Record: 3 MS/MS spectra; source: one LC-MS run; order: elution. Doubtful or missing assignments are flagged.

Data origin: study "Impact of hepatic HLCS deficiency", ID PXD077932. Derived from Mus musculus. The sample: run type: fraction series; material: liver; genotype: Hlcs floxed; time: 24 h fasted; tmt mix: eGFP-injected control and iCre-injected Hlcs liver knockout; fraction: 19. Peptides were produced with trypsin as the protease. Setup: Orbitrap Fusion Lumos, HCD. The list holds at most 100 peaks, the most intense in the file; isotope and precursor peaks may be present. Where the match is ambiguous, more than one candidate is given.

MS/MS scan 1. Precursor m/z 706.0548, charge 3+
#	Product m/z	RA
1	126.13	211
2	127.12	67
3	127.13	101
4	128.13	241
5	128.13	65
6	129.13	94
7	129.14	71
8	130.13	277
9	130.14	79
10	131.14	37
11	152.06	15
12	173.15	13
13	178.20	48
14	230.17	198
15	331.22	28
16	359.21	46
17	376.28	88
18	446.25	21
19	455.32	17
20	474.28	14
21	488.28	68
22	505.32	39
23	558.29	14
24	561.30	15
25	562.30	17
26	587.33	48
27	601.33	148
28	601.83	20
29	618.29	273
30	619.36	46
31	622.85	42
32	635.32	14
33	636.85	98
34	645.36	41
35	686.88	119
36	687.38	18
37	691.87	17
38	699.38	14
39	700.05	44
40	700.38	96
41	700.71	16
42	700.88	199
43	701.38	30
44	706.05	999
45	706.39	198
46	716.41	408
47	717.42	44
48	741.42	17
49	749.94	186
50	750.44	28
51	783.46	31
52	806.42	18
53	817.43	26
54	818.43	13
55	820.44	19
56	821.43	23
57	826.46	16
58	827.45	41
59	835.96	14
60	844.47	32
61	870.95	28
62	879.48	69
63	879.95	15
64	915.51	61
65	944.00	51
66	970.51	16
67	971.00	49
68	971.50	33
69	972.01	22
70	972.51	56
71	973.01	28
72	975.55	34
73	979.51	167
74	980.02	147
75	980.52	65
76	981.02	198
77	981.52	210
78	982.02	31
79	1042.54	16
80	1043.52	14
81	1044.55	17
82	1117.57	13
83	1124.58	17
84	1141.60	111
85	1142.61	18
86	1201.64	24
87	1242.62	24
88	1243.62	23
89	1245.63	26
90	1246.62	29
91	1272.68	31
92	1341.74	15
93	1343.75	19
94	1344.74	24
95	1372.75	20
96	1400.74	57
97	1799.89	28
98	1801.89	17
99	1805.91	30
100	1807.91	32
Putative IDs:
- [TMT6plex]-ESGDK[TMT6plex]PEAQPK[TMT6plex]NE, 60%
- [TMT6plex]-ESGDK[TMT6plex]PEAQK[TMT6plex]PNE, 15%
The order of two neighbouring residues is in doubt.
Annotated peaks (top candidate): 126.13: tag reporter, 127.12: tag reporter, 127.13: tag reporter, 128.13: tag reporter, 128.13: tag reporter, 129.13: tag reporter, 129.14: tag reporter, 130.13: tag reporter, 130.14: tag reporter, 131.14: tag reporter, 230.17: tag ion, 331.22: a1, 359.21: b1, 446.25: b2, 455.32: int(K[TMT6plex]P), 488.28: b5++, 562.30: y8-H2O++, 601.33: b7++, 601.83: b7++ M+1, 618.29: b4, 619.36: y3, 636.85: b8++, 691.87: b9-H2O++, 699.38: y4-NH3, 700.05: prec-H2O+++, 700.38: prec-NH3+++, 700.71: prec-NH3+++ M+1, 700.88: b9++, 701.38: b9++ M+1, 706.05: prec+++, 706.39: prec+++ M+1, 716.41: y4, 717.42: y4 M+1, 741.42: y9-NH3++, 749.94: y9++, 750.44: y9++ M+1, 826.46: y5-H2O, 827.45: y5-NH3, 835.96: y11++, 844.47: y5, 879.48: y12++, 915.51: y6, 975.55: b5, 1044.55: y7, 1124.58: y8-NH3, 1141.60: y8, 1142.61: y8 M+1, 1201.64: b7, 1272.68: b8, 1372.75: a9, 1400.74: b9

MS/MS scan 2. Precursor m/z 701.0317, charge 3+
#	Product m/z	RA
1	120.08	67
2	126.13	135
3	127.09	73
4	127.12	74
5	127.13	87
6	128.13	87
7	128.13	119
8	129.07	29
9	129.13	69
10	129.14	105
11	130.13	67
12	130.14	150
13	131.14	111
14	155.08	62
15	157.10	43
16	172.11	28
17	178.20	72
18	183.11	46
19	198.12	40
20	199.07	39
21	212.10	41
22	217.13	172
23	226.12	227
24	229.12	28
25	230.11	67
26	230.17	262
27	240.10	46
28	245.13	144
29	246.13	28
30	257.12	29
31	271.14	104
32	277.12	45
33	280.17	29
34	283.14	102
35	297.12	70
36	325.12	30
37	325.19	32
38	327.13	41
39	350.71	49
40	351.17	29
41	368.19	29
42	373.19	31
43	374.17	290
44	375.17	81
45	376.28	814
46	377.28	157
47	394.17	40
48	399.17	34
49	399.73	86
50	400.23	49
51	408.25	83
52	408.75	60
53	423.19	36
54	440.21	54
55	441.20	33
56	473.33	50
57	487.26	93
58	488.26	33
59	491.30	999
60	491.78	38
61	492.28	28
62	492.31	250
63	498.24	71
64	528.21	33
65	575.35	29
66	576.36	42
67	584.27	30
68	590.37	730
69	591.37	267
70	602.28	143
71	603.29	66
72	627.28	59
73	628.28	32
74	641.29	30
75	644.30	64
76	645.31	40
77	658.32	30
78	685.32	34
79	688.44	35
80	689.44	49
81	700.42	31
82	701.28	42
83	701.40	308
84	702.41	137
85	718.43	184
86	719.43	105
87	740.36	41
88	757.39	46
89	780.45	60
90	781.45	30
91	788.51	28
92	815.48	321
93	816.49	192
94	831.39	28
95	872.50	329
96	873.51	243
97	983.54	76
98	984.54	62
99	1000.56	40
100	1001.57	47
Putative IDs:
- VGNPFELDTQQGPQVDK[TMT6plex], 99%
Annotated peaks: 120.08: imm. F, 126.13: tag reporter, 127.09: int(GP-CO), 127.12: tag reporter, 127.13: tag reporter, 128.13: tag reporter, 128.13: tag reporter, 129.13: tag reporter, 129.14: tag reporter, 130.13: tag reporter, 130.14: tag reporter, 131.14: tag reporter, 155.08: int(GP), 157.10: b2, 198.12: int(PQ-CO), 212.10: int(NP), 217.13: int(PF-CO), 226.12: int(PQ), 229.12: int(LD), 230.11: int(TQ), 230.17: tag ion, 245.13: int(PF), 246.13: int(PF) M+1, 257.12: int(QQ), 271.14: b3, 277.12: int(FE), 283.14: int(QGP), 325.19: int(PQV), 350.71: y4-H2O++, 351.17: b4-NH3, 368.19: b4, 374.17: int(PFE), 375.17: int(PFE) M+1, 376.28: y1, 377.28: y1 M+1, 399.73: y5-NH3++, 400.23: y5-NH3++ M+1, 408.25: y5++, 408.75: y5++ M+1, 440.21: int(PQVD), 487.26: int(PFEL), 488.26: int(PFEL) M+1, 491.30: y2, 491.78: y7-H2O++, 492.28: y7-H2O++ M+1, 492.31: y2 M+1, 498.24: b5-NH3, 590.37: y3, 591.37: y3 M+1, 602.28: int(PFELD), 603.29: int(PFELD) M+1, 627.28: b6-NH3, 628.28: b6-NH3 M+1, 644.30: b6, 645.31: b6 M+1, 700.42: y4-H2O, 718.43: y4, 719.43: y4 M+1, 740.36: b7-NH3, 757.39: b7, 815.48: y5, 816.49: y5 M+1, 872.50: y6, 873.51: y6 M+1, 983.54: y7-NH3, 984.54: y7-NH3 M+1, 1000.56: y7, 1001.57: y7 M+1

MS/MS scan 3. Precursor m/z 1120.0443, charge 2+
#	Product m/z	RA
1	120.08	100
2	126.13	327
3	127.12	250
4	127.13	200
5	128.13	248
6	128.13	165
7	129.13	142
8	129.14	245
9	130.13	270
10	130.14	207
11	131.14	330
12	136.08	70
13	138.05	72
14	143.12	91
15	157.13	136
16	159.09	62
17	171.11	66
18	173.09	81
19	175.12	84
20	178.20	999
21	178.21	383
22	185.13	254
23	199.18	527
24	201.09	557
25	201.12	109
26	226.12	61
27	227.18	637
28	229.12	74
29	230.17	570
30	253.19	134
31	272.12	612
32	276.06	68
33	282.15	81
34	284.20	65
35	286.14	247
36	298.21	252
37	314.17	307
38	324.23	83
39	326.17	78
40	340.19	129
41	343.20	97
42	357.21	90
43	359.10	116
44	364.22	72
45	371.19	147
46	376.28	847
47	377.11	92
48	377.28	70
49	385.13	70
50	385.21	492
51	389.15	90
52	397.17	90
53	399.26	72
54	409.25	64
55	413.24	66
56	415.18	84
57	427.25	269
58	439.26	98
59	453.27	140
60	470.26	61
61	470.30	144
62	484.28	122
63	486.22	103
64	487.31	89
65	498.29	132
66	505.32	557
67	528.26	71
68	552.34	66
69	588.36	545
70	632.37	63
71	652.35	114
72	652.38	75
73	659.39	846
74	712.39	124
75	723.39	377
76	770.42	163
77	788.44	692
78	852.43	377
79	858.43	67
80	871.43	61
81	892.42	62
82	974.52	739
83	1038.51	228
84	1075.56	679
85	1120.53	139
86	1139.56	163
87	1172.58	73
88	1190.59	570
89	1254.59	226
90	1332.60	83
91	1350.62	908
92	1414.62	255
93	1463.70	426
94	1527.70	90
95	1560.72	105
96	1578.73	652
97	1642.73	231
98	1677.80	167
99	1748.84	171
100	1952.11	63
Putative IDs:
- LLAEAVDLC[Carbamidomethyl]DTWEAM[Oxidation]EK[TMT6plex], 99%
Annotated peaks: 126.13: tag reporter, 127.12: tag reporter, 127.13: tag reporter, 128.13: tag reporter, 128.13: tag reporter, 129.13: tag reporter, 129.14: tag reporter, 130.13: tag reporter, 130.14: tag reporter, 131.14: tag reporter, 159.09: imm. W, 199.18: a2, 227.18: b2, 230.17: tag ion, 272.12: int(AEA), 286.14: int(AVD), 298.21: b3, 314.17: int(LAE), 359.10: int(C[Carbamidomethyl]DT-H2O), 371.19: int(AEAV), 376.28: y1, 377.11: int(C[Carbamidomethyl]DT), 377.28: y1 M+1, 385.21: int(LAEA), 389.15: int(DLC[Carbamidomethyl]), 399.26: a4, 409.25: b4-H2O, 415.18: int(EAVD), 427.25: b4, 470.30: a5, 487.31: y2-H2O, 498.29: b5, 505.32: y2, 588.36: y3-CH4SO, 652.35: y3, 659.39: y4-CH4SO, 712.39: b7, 723.39: y4, 788.44: y5-CH4SO, 852.43: y5, 974.52: y6-CH4SO, 1038.51: y6, 1075.56: y7-CH4SO, 1139.56: y7, 1190.59: y8-CH4SO, 1254.59: y8, 1350.62: y9-CH4SO, 1414.62: y9, 1463.70: y10-CH4SO, 1527.70: y10, 1578.73: y11-CH4SO, 1642.73: y11, 1677.80: y12-CH4SO, 1748.84: y13-CH4SO